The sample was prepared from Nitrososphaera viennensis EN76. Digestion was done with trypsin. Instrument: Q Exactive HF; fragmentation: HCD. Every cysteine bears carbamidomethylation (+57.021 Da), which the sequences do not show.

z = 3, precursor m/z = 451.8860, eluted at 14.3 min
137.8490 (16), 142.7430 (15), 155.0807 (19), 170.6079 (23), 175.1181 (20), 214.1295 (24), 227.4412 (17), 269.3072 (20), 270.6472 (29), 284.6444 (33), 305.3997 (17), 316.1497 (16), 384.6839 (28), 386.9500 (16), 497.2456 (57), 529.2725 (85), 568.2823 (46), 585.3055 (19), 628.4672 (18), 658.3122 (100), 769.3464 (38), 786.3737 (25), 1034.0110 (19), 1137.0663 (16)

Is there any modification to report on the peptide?
Negative.

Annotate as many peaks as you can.
316.1497 y3 +PAE; 529.2725 y5 +GR; 658.3122 y6 +E; 786.3737 y7 +Q; 214.1295 b2 +GR; 497.2456 b5 +GPE; 568.2823 b6 +A; 284.6444 b6^2+; 769.3464 y7-17; 384.6839 y7-18^2+; 155.0807 int(GP)

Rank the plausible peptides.
GRGPEAQEGRPAE
Confidence: 99%

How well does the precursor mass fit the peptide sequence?
Error -5.3 ppm vs. calculated m/z 451.8884.

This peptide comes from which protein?
Uncharacterized protein (NVIE_027260, A0A060HVD8), residues 30 to 42.

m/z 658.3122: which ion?
mz=658.3122; ion=y6; description=the last 6 residues (EGRPAE), charge 1+

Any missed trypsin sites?
1, after R2.